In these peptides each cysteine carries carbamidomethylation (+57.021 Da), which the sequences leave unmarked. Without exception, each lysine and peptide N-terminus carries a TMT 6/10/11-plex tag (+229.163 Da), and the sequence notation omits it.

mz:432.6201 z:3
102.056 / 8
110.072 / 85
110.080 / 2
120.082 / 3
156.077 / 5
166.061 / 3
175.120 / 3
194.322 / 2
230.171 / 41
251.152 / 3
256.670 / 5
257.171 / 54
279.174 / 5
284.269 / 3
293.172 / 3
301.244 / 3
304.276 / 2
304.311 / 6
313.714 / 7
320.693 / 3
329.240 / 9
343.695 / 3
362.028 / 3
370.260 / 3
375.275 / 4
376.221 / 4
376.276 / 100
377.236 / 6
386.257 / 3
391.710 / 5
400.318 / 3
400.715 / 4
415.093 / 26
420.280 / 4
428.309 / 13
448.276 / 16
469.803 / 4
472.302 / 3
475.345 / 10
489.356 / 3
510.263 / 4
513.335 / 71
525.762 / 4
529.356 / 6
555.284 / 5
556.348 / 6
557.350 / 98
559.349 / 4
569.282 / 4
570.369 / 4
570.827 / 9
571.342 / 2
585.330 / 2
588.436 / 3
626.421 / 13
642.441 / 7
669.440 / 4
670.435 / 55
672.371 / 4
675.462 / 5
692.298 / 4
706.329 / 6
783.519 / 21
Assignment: VVELLHK (confidence 0.55); alternatively VVEILHK (confidence 0.40)
Leucine and isoleucine cannot be told apart here.
Measured neutral mass: 1294.838 Da
Ion assignments (best match):
| m/z | ion |
|---|---|
| 376.276 | y1 |
| 557.350 | b3 |
| 110.072 | immonium H |
| 513.335 | y2 |
| 670.435 | b4 |
| 257.171 | y2 2+ |
| 230.171 | tag ion |
| 783.519 | b5 |
| 428.309 | b2 |
| 626.421 | y3 |
| 329.240 | b1 |
| 102.056 | immonium E |
| 642.441 | a4 |
| 313.714 | y3 2+ |
| 529.356 | a3 |
| 251.152 | internal LH |
| 301.244 | a1 |
| 370.260 | y4 2+ |

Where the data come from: The sample material stems from Rattus norvegicus. Conditions of this sample: material: adenohypophysis; multiplexed conditions: negative control and GnRH (gonadorelin) treated. Enzyme used for proteolysis: trypsin. How were the spectra acquired? On Q Exactive HF, using HCD.